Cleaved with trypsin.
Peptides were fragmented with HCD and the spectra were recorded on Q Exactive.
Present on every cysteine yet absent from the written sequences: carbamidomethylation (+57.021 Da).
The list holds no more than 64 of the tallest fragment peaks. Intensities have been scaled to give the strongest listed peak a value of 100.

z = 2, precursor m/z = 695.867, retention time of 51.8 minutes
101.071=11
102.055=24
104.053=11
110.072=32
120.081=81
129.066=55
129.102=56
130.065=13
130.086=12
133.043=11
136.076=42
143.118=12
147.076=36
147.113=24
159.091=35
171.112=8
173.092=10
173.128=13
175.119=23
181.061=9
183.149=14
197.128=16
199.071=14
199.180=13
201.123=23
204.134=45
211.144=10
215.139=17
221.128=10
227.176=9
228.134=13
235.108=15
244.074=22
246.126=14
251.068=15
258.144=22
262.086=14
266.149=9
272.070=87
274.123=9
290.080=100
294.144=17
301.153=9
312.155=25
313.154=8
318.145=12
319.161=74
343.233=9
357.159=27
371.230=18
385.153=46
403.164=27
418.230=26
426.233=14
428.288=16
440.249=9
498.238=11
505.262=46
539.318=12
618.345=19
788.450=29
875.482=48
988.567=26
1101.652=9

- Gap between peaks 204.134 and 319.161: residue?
  The two peaks differ by 115.027; this matches asparagine (N) with deamidation, residue mass 115.027.

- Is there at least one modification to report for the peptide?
  Yes, the peptide carries deamidation on N11.

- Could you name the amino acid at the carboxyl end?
  K, lysine.

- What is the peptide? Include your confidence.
  #1 ECILSGLLSVN(deam)GK, 99%

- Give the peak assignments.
  * 102.055 = a1
* 129.102 = y1-H2O
* 130.086 = y1-NH3
* 133.043 = immonium C(cam)
* 143.118 = int GL-CO
* 147.113 = y1
* 171.112 = int GL
* 173.128 = int LS-CO
* 199.180 = int IL-CO
* 201.123 = int LS
* 204.134 = y2
* 227.176 = int IL
* 246.126 = int CI-CO
* 258.144 = int LSG
* 262.086 = a2
* 272.070 = b2-H2O
* 274.123 = int CI
* 290.080 = b2
* 301.153 = y3-H2O
* 319.161 = y3
* 371.230 = int ILSG
* 385.153 = b3-H2O
* 403.164 = b3
* 418.230 = y4
* 498.238 = b4-H2O
* 505.262 = y5
* 618.345 = y6
* 788.450 = y8
* 875.482 = y9
* 988.567 = y10
* 1101.652 = y11

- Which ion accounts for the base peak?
  The peak at m/z 290.080 comes from b2, that is, the first 2 residues (EC), charge 1+.

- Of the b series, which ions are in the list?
  b2 and b3.

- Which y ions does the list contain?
  y1, y2, y3, y4, y5, y6, y8, y9, y10 and y11.